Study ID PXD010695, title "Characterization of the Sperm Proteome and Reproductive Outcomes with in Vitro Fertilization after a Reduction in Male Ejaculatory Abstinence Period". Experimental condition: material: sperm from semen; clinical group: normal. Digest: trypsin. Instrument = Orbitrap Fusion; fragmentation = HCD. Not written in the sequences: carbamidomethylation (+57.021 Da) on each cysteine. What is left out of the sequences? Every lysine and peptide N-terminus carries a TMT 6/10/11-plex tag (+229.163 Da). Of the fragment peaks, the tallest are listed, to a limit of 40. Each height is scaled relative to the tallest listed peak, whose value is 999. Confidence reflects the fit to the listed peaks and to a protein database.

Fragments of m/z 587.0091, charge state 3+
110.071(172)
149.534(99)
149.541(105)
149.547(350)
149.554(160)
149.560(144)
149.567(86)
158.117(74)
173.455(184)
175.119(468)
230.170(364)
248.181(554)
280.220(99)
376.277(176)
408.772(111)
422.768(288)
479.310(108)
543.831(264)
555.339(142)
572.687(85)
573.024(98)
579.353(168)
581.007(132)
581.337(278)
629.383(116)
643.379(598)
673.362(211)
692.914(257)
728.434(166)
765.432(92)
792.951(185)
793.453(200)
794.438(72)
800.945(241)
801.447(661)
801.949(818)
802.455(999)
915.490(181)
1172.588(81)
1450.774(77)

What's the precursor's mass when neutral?
(m/z − 1.00728) × 3 = 1758.005 Da.

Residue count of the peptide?
A total of 11 residues.

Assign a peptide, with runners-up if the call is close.
KQELEAQVAER
Match confidence: very high

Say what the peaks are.
175.12 -> y_1; 673.36 -> y_6; 915.49 -> y_8; 1172.59 -> y_10; 422.77 -> b_3²⁺; 479.31 -> b_4²⁺; 543.83 -> b_5²⁺; 579.35 -> b_6²⁺; 643.38 -> b_7²⁺; 692.91 -> b_8²⁺; 728.43 -> b_9²⁺; 792.95 -> b_10²⁺; 581.01 -> prec-H2O³⁺; 581.34 -> prec-NH3³⁺; 230.17 -> tag ion; 793.45 -> b_10²⁺ M+1

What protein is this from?
Trichoplein keratin filament-binding protein (TCHP, Q9BT92), residues 434 to 444.

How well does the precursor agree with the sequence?
Calculated m/z 587.0087 implies an error of +0.8 ppm.

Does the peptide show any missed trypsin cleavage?
n = 1; after K1.